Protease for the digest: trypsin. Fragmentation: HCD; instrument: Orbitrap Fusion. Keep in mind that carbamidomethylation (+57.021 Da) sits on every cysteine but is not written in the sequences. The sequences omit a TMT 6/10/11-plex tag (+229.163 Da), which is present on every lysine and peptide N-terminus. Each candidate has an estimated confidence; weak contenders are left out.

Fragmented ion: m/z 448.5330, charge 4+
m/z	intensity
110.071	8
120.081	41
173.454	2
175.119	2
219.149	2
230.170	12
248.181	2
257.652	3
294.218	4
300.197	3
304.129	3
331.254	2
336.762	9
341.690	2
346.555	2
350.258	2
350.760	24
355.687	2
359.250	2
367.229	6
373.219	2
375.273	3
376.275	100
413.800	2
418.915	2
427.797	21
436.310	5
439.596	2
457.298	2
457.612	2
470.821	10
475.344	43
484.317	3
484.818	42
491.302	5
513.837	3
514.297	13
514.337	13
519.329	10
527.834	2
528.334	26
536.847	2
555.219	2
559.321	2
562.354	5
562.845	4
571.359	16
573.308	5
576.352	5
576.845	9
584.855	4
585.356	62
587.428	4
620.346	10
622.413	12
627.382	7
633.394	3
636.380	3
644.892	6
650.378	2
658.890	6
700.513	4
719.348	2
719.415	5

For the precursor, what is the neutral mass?
1790.103 Da, obtained as 4 × (m/z − 1.00728).

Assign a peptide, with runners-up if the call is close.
{"KIPGNSNFVK": 0.99}

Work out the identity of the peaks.
120.081 [immonium F] | 230.170 [intact tag] | 294.218 [b1^2] | 350.760 [b2^2] | 359.250 [y1-17] | 376.275 [y1] | 427.797 [b4^2] | 475.344 [y2] | 484.818 [b5^2] | 519.329 [b6-18^2] | 528.334 [b6^2] | 576.352 [b7-18^2] | 576.845 [b7-17^2] | 585.356 [b7^2] | 587.428 [b1] | 622.413 [y3] | 650.378 [b8-17^2] | 658.890 [b8^2] | 700.513 [b2]

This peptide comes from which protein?
Glycerol kinase 2 (GK2, Q14410), residues 129 to 138.

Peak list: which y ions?
y1, y2 and y3.

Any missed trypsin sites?
1 in total, after K1.

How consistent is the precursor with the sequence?
The calculated m/z is 448.5328, so the error is +0.3 ppm.